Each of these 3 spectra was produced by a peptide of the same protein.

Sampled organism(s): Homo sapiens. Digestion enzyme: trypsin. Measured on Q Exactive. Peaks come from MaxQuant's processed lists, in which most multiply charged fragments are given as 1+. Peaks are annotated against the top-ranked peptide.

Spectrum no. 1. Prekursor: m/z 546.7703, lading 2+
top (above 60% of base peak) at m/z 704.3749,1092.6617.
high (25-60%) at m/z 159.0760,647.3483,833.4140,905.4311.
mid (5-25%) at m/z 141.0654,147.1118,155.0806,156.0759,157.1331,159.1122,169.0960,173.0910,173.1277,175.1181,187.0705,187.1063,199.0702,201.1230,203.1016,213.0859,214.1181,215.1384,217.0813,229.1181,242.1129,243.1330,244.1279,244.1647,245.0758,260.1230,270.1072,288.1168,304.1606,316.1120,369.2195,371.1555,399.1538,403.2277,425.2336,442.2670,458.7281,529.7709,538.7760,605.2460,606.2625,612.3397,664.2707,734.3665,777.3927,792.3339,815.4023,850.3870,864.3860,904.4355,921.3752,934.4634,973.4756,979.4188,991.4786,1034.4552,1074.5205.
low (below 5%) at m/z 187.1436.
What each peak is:
175.1181,y1 +R
304.1606,y2 +E
403.2277,y3 +V
647.3483,y5 +PF
704.3749,y6 +G
833.4140,y7 +E
934.4634,y8 +T
991.4786,y9 +G
159.0760,b2 +TG
260.1230,b3 +T
815.4023,y7-H2O
458.7281,y8-H2O++
973.4756,y9-H2O
141.0654,b2-H2O
242.1129,b3-H2O
371.1555,b4-H2O
270.1072,internal GTE-H2O
288.1168,internal GTE
Peptide call: TGTEGPFVER
How sure: 99%

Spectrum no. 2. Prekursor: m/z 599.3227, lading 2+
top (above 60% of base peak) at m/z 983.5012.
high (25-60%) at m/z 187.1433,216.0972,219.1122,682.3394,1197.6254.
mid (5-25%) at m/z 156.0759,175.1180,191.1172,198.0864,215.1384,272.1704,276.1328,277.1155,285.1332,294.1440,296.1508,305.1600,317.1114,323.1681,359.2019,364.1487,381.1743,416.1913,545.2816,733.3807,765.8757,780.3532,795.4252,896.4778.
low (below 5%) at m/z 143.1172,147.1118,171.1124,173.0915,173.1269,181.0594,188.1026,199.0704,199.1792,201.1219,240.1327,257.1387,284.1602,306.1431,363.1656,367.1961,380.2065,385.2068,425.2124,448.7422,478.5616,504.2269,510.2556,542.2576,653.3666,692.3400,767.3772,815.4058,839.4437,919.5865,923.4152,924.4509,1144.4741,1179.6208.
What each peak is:
175.1180,y1 +R
272.1704,y2 +P
359.2019,y3 +S
545.2816,y4 +W
682.3394,y5 +H
795.4252,y6 +L
896.4778,y7 +T
448.7422,y7++
983.5012,y8 +S
215.1384,b2 +TI
653.3666,b6
839.4437,b7 +W
284.1602,b3-H2O
385.2068,b4-H2O
187.1433,a2
173.1269,internal IS-CO
201.1219,internal IS
Peptide call: TISTLHWSPR
How sure: 99%

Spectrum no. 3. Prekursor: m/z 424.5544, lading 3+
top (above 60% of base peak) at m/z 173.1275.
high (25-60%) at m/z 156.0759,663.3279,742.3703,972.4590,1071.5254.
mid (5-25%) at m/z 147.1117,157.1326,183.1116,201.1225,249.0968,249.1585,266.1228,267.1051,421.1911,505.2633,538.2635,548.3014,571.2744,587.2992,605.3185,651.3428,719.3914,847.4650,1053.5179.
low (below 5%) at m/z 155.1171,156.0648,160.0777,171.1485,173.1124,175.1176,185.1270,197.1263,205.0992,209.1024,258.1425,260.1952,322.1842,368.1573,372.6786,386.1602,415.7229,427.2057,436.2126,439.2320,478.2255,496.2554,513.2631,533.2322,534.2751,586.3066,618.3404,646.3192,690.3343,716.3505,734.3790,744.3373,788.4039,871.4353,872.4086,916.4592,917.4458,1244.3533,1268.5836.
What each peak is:
156.0759,y1 +H
421.1911,y3 +HQ
534.2751,y4 +L
742.3703,y6 +HA
436.2126,y7++ +E
972.4590,y8 +T
1071.5254,y9 +V
201.1225,b2 +TV
266.1228,y2-H2O
267.1051,y2-NH3
427.2057,y7-H2O++
1053.5179,y9-H2O
183.1116,b2-H2O
173.1275,a2
157.1326,internal AL-CO
185.1270,internal AL
209.1024,internal HA
322.1842,internal HAL
368.1573,internal TEH
Peptide call: TVVTEHALHQH
How sure: 99%

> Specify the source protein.
Gem-associated protein 5 (GEMIN5, Q8TEQ6).